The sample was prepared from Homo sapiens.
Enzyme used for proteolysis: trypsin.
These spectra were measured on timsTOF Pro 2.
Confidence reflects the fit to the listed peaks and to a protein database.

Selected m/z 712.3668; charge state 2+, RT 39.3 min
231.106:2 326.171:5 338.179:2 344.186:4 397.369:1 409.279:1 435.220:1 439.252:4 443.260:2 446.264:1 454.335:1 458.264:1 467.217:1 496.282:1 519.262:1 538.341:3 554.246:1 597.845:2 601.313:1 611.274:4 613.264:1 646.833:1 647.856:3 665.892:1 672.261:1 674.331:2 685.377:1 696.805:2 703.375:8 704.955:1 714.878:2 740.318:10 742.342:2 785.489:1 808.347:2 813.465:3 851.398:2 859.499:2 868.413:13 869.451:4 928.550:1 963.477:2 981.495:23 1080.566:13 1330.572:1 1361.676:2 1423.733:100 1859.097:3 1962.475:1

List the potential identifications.
- ETIVLKEGSEYR [almost certain]

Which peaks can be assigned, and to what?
{"1423.73": "precursor", "981.50": "y8", "868.41": "y7", "1080.57": "y9", "740.32": "y6", "703.38": "precursor-H2O^2", "326.17": "b3-H2O", "344.19": "b3", "611.27": "y5", "647.86": "y11^2", "813.47": "b7", "338.18": "y2", "963.48": "y8-H2O", "851.40": "y7-NH3", "467.22": "y3", "454.34": "int(IVLK)", "554.25": "y4"}

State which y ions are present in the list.
y2, y3, y4, y5, y6, y7, y8, y9 and y11.

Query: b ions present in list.
b3 and b7.